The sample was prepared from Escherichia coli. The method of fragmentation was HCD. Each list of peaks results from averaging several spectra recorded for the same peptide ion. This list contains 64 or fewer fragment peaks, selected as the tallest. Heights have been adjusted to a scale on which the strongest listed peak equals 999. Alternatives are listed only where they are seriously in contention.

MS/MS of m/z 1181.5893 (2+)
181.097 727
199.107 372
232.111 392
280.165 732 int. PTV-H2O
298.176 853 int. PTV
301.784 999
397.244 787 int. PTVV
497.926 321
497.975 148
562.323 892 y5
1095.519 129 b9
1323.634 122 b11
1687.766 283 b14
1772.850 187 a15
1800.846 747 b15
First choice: LFNNKPDEHLDYSNIPTVVF, about even, 60%